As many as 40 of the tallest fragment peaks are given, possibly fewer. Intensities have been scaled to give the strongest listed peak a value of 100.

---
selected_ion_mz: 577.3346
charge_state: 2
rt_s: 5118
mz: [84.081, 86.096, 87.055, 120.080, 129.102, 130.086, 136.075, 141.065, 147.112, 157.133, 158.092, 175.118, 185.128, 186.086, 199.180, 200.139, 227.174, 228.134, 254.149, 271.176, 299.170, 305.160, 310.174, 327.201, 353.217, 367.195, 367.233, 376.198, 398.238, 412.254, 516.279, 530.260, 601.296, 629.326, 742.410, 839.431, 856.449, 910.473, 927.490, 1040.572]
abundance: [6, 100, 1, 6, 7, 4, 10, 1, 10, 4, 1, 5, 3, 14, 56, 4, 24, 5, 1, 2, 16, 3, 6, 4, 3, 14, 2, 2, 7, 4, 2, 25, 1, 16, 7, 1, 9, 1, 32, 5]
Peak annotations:
147.11: y1 +K
310.17: y2 +Y
367.20: y3 +G
530.26: y4 +Y
629.33: y5 +V
742.41: y6 +I
856.45: y7 +N
927.49: y8 +A
1040.57: y9 +L
227.17: b2 +LL
412.25: b4 +AN
129.10: y1-18
130.09: y1-17
839.43: y7-17
199.18: a2
157.13: internal LA-28
158.09: internal AN-28
185.13: internal LA
186.09: internal AN
200.14: internal NI-28
228.13: internal NI
299.17: internal LAN
327.20: internal NIV
398.24: internal ANIV
84.08: Imm-K-17
86.10: Imm-L/I
87.06: Imm-N
136.08: Imm-Y
Ranking:
* LLANIVYGYK (high)
PTMs: none; Theoretical neutral mass: 1152.6543 Da; Matched intensity: 93%; Bond coverage: 9 of 9; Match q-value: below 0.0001; Protein's organism: Mytilus edulis; Residues whose order the peaks leave open: none

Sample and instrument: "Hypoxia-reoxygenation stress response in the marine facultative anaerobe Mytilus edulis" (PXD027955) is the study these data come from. Organism of origin: Mytilus edulis. Proteins were proteolysed with trypsin. Instrument = Q Exactive.